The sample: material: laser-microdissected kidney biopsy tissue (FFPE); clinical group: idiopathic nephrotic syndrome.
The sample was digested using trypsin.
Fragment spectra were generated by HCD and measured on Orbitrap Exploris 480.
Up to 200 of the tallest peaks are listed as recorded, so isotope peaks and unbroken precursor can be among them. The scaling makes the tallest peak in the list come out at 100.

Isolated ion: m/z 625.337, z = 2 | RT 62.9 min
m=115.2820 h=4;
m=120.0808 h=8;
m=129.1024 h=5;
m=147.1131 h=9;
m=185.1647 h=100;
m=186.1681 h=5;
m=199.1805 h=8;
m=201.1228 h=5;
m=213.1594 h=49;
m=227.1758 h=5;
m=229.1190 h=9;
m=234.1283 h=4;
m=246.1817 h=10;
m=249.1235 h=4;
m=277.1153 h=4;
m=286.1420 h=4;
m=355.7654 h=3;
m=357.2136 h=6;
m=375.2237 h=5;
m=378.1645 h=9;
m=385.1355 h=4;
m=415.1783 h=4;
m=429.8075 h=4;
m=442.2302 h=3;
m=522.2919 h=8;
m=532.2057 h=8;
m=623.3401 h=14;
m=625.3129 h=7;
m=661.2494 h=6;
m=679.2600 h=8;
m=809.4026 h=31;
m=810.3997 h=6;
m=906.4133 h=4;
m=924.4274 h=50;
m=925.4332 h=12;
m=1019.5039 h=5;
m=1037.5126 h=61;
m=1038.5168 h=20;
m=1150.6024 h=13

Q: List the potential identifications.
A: VLLDGETFEVK (very high, 99%)

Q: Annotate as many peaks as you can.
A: y1 +K (147.1131), y2 +V (246.1817), y3 +E (375.2237), y4 +F (522.2919), y5 +T (623.3401), y7 +GE (809.4026), y8 +D (924.4274), y9 +L (1037.5126), y10 +L (1150.6024), b2 +VL (213.1594), y1-H2O (129.1024), y3-H2O (357.2136), y8-H2O (906.4133), y9-H2O (1019.5039), a2 (185.1647), internal-LL-CO (199.1805), internal-LD-CO (201.1228), internal-LL (227.1758), internal-LD (229.1190), internal-TF (249.1235), internal-LDG (286.1420), internal-ETF (378.1645), imm. F (120.0808), a2 isotope (186.1681), y7 isotope (810.3997), y8 isotope (925.4332), y9 isotope (1038.5168)